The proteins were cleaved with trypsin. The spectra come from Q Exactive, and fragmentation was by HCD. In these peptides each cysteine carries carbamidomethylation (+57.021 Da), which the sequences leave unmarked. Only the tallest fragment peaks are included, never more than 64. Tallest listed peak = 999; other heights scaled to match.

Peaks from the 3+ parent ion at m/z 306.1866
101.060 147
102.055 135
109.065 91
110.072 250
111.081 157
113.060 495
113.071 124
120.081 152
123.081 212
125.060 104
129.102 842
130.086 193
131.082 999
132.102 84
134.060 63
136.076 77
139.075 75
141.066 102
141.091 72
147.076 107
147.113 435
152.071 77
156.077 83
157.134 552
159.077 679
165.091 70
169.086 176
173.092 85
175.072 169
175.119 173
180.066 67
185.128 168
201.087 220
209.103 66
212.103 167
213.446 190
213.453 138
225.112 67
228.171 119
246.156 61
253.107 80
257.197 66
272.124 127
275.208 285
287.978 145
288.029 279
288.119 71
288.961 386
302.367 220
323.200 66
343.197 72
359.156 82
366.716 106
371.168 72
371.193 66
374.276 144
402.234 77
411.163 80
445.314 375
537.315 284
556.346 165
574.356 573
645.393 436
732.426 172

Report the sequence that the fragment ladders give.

The neutral mass is 915.538 Da for the 3+ precursor at m/z 306.1866.

y series, C-terminal end first, starting from the mass of water plus a proton (19.018):
y1 147.113: +128.095 = K
y2 275.208: +128.095 = K
y3 374.276: +99.068 = V
y4 445.314: +71.038 = A
y5 574.356: +129.042 = E
y6 645.393: +71.037 = A
y7 732.426: +87.033 = S
Step from the last y ion to MH+: 184.12 = maybe A + L/I; order not shown

From the N-terminus, the b series, with one proton (1.007) as its origin:
b2 185.128: +184.121 = maybe A + L/I; order not shown
b4 343.197: +158.069 = maybe A + S, or G + T; order not shown

Sequence with mass gaps: [184.121 Da]SAEAVKK.

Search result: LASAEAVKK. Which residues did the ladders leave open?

184.121 Da is LA, whose residues add up to 184.121.
Total: 915.539 Da calculated, 915.538 Da from the precursor.

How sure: secure
Fragment assignments: 102.055: imm E, 129.102: y1-H2O, 130.086: y1-NH3, 147.113: y1, 157.134: a2, 185.128: b2, 257.197: y2-H2O, 272.124: int. AEA, 275.208: y2, 288.119: int. SAE, 323.200: y6^2, 343.197: b4, 359.156: int. ASAE, 366.716: y7^2, 371.193: int. AEAV, 374.276: y3, 402.234: y8^2, 445.314: y4, 556.346: y5-H2O, 574.356: y5, 645.393: y6, 732.426: y7